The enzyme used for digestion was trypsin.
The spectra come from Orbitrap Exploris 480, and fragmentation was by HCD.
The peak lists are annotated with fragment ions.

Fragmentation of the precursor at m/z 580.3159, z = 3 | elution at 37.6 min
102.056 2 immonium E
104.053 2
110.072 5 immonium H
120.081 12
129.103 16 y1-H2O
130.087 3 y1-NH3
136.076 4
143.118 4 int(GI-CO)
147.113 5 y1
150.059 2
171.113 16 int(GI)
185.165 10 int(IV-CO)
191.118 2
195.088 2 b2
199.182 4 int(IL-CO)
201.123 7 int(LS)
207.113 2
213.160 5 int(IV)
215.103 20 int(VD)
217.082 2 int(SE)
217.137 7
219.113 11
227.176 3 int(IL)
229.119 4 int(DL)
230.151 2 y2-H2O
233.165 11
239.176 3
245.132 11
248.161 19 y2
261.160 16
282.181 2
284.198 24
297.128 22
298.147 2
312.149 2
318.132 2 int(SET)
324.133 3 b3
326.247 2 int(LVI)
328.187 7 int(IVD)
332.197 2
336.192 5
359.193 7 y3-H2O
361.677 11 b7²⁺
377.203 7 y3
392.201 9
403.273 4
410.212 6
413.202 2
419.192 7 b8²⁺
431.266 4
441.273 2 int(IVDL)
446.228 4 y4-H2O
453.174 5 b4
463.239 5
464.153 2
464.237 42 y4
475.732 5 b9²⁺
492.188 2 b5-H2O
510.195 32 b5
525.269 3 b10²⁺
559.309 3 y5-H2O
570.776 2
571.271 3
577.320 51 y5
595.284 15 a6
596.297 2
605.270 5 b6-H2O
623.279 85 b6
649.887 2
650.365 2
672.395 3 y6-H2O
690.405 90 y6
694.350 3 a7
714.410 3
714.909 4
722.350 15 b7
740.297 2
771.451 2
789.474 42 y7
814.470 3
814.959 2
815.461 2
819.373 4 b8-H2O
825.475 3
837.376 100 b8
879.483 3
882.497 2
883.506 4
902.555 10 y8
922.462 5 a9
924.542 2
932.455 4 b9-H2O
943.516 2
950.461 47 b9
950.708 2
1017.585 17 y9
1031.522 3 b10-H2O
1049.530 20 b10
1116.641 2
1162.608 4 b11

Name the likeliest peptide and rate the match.
HGEEGIVDLVILSETK
Assignment confidence: very high

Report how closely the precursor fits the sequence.
Calc. m/z 580.3122, error +6.3 ppm.